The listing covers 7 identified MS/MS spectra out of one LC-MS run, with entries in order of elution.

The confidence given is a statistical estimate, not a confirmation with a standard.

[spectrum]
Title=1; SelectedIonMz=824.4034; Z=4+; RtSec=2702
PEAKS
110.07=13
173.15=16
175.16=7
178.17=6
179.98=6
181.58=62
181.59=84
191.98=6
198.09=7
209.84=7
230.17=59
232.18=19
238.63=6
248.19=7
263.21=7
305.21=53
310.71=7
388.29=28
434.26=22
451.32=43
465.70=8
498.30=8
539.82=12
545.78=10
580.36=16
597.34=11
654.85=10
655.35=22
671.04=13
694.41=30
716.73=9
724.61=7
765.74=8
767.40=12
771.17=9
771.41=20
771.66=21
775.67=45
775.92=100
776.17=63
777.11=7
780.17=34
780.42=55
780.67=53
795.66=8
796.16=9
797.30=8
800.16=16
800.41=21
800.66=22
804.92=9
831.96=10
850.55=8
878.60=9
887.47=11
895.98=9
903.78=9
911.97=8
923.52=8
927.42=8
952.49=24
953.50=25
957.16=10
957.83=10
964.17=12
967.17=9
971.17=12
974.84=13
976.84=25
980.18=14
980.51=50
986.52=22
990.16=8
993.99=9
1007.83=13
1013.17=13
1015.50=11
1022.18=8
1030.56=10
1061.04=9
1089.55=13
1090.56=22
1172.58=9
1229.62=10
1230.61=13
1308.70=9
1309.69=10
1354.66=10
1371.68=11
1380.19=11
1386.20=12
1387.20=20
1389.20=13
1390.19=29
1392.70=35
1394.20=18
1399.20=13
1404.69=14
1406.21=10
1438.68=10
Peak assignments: 451.32 y1, 580.36 y2, 694.41 y3, 952.49 y5, 1089.55 y6, 434.26 b1, 498.30 b3++, 1172.58 y7-H3PO4, 1229.62 y8-H3PO4, 895.98 y10-H3PO4++, 953.50 y11-H3PO4++, 539.82 b4-H3PO4++, 597.34 b5-H3PO4++, 1308.70 b6-H3PO4, 654.85 b6-H3PO4++, 110.07 Imm-H, 305.21 cleaved tag, 1230.61 y8-H3PO4 iso1, 1309.69 b6-H3PO4 iso1
Leading candidate: [+304.2071]-EK[+304.2071]ET[+79.9663]DDEK[+304.2071]GT[+79.9663]HEENEK[+304.2071]
Assignment confidence: good, 90%
Other possibilities: none close

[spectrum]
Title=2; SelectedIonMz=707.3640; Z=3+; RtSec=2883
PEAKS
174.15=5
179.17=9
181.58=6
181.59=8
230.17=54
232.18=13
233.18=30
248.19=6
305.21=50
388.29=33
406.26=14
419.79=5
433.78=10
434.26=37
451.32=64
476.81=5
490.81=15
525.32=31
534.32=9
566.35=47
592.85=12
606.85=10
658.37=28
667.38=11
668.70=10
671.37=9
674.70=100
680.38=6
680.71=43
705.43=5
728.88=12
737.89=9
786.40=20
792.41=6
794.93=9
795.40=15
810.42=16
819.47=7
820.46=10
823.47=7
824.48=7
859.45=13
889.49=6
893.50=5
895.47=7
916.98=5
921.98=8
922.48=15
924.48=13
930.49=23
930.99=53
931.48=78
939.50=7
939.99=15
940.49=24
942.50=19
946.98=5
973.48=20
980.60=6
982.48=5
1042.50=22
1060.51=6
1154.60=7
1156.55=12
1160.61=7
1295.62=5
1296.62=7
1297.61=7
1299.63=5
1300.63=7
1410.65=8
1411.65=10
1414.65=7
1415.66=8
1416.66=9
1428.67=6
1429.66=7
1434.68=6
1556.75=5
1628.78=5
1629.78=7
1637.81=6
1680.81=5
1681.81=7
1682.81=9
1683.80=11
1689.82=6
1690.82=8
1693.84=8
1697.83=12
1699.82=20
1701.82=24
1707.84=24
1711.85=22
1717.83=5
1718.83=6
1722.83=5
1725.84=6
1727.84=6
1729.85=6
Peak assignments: 451.32 y1, 566.35 y2, 810.42 y4, 973.48 y5, 434.26 b1, 433.78 b2++, 980.60 b3, 490.81 b3++, 792.41 y4-H2O, 1042.50 y6-H3PO4, 1156.55 y7-H3PO4, 794.93 y8-H3PO4++, 525.32 b4-H3PO4++, 606.85 b5-H3PO4++, 671.37 b6-H3PO4++, 728.88 b7-H3PO4++, 786.40 b8-H3PO4++, 406.26 a1, 674.70 precursor-H3PO4+++, 305.21 cleaved tag
Leading candidate: [+304.2071]-EK[+304.2071]NS[+79.9663]YEDDK[+304.2071]
Assignment confidence: firm, 99%
Other possibilities: none close

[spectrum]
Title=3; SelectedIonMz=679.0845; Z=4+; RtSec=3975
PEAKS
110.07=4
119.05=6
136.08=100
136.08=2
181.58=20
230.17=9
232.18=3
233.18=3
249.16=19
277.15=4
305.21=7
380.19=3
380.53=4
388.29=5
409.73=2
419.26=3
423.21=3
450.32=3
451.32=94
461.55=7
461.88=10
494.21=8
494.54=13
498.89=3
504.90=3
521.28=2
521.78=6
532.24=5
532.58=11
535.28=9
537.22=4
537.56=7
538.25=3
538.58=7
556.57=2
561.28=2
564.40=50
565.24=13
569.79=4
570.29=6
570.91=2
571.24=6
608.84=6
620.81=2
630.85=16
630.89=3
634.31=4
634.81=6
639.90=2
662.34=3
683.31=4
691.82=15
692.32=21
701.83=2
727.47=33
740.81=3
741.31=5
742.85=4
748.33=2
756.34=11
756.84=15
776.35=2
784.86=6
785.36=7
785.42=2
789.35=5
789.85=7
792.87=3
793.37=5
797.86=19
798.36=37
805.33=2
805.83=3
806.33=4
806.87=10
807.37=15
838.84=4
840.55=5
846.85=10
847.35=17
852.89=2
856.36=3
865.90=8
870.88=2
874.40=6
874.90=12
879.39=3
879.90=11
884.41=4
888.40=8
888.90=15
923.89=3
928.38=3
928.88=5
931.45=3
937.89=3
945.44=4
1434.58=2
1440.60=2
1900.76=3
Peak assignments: 451.32 y1, 564.40 y2, 727.47 y3, 840.55 y4, 419.26 b1, 662.34 b3, 409.73 b4++, 535.28 b6++, 740.81 b9++, 494.21 b9+++, 805.33 b10++, 537.22 b10+++, 570.91 b11+++, 569.79 b7-H3PO4++, 634.31 b8-H3PO4++, 691.82 b9-H3PO4++, 756.34 b10-H3PO4++, 806.87 b11-H3PO4++, 846.85 b11-H2O++, 888.40 b12-H3PO4++, 928.38 b12-H2O++, 928.88 b12-NH3++, 249.16 internal-YI-CO, 277.15 internal-YI, 110.07 Imm-H, 136.08 Imm-Y, 305.21 cleaved tag, 494.54 b9+++ iso1, 537.56 b10+++ iso1, 570.29 b7-H3PO4++ iso1, 634.81 b8-H3PO4++ iso1, 692.32 b9-H3PO4++ iso1, 741.31 b9++ iso1, 756.84 b10-H3PO4++ iso1, 805.83 b10++ iso1, 806.33 b10++ iso2, 807.37 b11-H3PO4++ iso1, 847.35 b11-H2O++ iso1, 888.90 b12-H3PO4++ iso1
Leading candidate: [+304.2071]-NNERNHS[+79.9663]EDETYIYIK[+304.2071]
Assignment confidence: firm, 99%
Other possibilities: none close

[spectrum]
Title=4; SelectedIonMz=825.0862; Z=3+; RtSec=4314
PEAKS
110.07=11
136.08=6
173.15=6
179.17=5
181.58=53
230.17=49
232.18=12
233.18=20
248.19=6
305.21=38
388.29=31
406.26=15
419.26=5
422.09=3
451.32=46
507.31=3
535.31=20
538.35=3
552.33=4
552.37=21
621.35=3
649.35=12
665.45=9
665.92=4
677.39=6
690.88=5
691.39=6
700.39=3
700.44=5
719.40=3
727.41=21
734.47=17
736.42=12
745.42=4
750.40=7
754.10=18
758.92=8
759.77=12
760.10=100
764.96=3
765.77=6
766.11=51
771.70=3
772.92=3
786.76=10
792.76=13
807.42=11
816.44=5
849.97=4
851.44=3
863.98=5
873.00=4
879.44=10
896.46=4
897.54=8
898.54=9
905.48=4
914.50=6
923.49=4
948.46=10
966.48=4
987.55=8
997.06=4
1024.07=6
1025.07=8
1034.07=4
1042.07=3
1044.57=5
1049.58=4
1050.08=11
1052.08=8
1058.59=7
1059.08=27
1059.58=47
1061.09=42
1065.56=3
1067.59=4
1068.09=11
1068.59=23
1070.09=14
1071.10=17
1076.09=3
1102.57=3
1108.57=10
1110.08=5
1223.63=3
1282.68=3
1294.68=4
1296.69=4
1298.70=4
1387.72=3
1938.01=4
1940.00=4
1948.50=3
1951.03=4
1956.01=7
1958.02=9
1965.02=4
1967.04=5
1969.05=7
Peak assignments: 451.32 y1, 552.37 y2, 665.45 y3, 406.26 b1, 535.31 b2, 649.35 b3, 750.40 b4, 879.44 b5, 734.47 y4-H3PO4, 897.54 y5-H3PO4, 948.46 b6-H3PO4, 690.88 b7-H3PO4++, 507.31 a2, 621.35 a3, 851.44 a5, 136.08 Imm-Y, 305.21 cleaved tag, 691.39 b7-H3PO4++ iso1, 898.54 y5-H3PO4 iso1
Leading candidate: [+304.2071]-TENTES[+79.9663]K[+304.2071]YS[+79.9663]LTK[+304.2071]
Assignment confidence: firm, 98%
Other possibilities: none close

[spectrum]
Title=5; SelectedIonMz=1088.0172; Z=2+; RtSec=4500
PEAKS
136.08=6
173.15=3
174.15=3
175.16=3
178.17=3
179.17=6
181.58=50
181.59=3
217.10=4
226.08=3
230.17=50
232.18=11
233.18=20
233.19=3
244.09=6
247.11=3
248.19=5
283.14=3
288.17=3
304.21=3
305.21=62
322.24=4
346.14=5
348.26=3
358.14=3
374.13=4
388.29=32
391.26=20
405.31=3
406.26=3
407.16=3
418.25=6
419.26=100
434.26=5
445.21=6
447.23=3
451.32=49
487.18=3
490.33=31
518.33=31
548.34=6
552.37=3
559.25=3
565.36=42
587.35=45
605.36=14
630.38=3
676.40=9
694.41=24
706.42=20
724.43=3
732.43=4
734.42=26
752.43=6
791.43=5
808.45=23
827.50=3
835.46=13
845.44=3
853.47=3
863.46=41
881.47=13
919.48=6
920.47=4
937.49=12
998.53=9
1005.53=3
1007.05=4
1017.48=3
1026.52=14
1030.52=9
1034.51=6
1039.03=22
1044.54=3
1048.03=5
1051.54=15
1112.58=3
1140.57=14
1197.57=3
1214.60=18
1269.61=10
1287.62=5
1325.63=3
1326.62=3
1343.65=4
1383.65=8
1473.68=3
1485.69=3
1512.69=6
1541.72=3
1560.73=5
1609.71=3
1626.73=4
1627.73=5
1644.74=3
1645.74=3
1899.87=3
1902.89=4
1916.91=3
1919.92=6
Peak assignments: 451.32 y1, 565.36 y2, 694.41 y3, 808.45 y4, 937.49 y5, 1051.54 y6, 1214.60 y7, 1343.65 y8, 419.26 b1, 518.33 b2, 548.34 y2-NH3, 676.40 y3-H2O, 791.43 y4-NH3, 919.48 y5-H2O, 920.47 y5-NH3, 1034.51 y6-NH3, 1197.57 y7-NH3, 1325.63 y8-H2O, 1326.62 y8-NH3, 1473.68 y9-NH3, 587.35 b3-H3PO4, 734.42 b4-H3PO4, 863.46 b5-H3PO4, 1026.52 b6-H3PO4, 1140.57 b7-H3PO4, 1269.61 b8-H3PO4, 1383.65 b9-H3PO4, 1512.69 b10-H3PO4, 1626.73 b11-H3PO4, 391.26 a1, 490.33 a2, 1039.03 precursor-H3PO4++, 226.08 internal-NE-H2O, 244.09 internal-NE, 358.14 internal-NEN, 407.16 internal-EYN, 487.18 internal-NENE, 136.08 Imm-Y, 305.21 cleaved tag, 1627.73 b11-H3PO4 iso1
Leading candidate: [+304.2071]-NVS[+79.9663]FEYNENENK[+304.2071]
Assignment confidence: firm, 99%
Other possibilities: none close

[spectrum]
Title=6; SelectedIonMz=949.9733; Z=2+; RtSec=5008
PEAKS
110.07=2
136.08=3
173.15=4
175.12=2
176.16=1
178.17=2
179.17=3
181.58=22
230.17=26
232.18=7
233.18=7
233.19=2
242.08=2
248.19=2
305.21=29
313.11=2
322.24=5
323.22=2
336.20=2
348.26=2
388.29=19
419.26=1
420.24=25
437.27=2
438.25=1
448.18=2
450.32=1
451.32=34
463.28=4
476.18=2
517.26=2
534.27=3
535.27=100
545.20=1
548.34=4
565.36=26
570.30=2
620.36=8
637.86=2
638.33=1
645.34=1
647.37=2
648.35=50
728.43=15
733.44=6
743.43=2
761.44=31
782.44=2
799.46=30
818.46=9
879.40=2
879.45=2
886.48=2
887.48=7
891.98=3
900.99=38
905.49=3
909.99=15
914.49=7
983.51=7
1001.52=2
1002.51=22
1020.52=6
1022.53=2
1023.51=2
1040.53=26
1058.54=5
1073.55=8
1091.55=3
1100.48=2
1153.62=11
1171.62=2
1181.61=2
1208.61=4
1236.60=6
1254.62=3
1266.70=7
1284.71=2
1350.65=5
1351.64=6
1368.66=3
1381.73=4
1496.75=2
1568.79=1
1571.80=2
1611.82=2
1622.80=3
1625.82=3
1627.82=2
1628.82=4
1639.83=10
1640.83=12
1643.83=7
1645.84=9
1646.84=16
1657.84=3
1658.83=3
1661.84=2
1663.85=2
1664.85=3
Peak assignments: 451.32 y1, 565.36 y2, 728.43 y3, 799.46 y4, 914.49 y5, 420.24 b1, 535.27 b2, 648.35 b3, 761.44 b4, 818.46 b5, 1100.48 b7, 548.34 y2-NH3, 782.44 y4-NH3, 983.51 y6-H3PO4, 1040.53 y7-H3PO4, 1153.62 y8-H3PO4, 1266.70 y9-H3PO4, 1381.73 y10-H3PO4, 517.26 b2-H2O, 743.43 b4-H2O, 887.48 b6-H3PO4, 1002.51 b7-H3PO4, 1073.55 b8-H3PO4, 1236.60 b9-H3PO4, 1350.65 b10-H3PO4, 620.36 a3, 733.44 a4, 900.99 precursor-H3PO4++, 136.08 Imm-Y, 305.21 cleaved tag, 1351.64 b10-H3PO4 iso1
Leading candidate: [+304.2071]-DDIIGS[+79.9663]DAYNK[+304.2071]
Assignment confidence: firm, 99%
Other possibilities: none close

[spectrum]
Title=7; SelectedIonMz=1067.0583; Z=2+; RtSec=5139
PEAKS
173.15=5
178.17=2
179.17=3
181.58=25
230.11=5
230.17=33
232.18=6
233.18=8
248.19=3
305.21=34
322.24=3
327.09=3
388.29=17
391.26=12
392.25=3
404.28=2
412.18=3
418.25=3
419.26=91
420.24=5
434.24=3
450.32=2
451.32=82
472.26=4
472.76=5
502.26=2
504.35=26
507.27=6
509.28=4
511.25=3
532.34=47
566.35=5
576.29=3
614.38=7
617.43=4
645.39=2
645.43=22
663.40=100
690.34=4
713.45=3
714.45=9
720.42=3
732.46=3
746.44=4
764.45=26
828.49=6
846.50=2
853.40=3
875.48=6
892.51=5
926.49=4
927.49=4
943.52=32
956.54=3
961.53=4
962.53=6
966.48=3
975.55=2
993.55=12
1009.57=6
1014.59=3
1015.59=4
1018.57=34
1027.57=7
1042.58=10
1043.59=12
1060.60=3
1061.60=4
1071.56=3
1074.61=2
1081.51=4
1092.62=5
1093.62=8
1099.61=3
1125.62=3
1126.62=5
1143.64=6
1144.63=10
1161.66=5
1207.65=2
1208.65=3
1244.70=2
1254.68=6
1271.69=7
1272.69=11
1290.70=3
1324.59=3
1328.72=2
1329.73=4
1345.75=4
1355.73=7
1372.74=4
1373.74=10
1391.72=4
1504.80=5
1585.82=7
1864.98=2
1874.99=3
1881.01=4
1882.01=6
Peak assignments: 451.32 y1, 566.35 y2, 663.40 y3, 764.45 y4, 892.51 y5, 993.55 y6, 1092.62 y7, 1207.65 y8, 419.26 b1, 532.34 b2, 645.43 b3, 645.39 y3-H2O, 746.44 y4-H2O, 875.48 y5-NH3, 975.55 y6-H2O, 1074.61 y7-H2O, 714.45 b4-H3PO4, 828.49 b5-H3PO4, 943.52 b6-H3PO4, 1042.58 b7-H3PO4, 1143.64 b8-H3PO4, 1271.69 b9-H3PO4, 1372.74 b10-H3PO4, 391.26 a1, 504.35 a2, 617.43 a3, 230.11 internal-TQ, 305.21 cleaved tag, 1043.59 b7-H3PO4 iso1, 1208.65 y8 iso1, 1272.69 b9-H3PO4 iso1
Leading candidate: [+304.2071]-NILS[+79.9663]NDVTQTPDK[+304.2071]
Assignment confidence: firm, 99%
Other possibilities: none close

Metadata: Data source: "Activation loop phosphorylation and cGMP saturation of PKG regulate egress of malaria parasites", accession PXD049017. Origin (species): Plasmodium falciparum 3D7. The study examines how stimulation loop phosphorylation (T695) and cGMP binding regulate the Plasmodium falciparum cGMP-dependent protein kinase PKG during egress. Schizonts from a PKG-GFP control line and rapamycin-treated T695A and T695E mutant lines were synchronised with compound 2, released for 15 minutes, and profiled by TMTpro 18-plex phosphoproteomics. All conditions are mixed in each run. Conditions of this sample: strain: 3D7; material: schizonts; treatment: compound 2 for 2 h then washout for 15 min; extract: phosphopeptides (SMOAC TiO2 and Fe-NTA), high pH reversed-phase fraction; tmt mix: PKG-GFP control, pkg T695A and pkg T695E lines (rapamycin treated), 3 biological x 2 technical replicates; fraction: 4. Protease: trypsin. Peptides were fragmented with HCD and the spectra were recorded on Orbitrap Eclipse.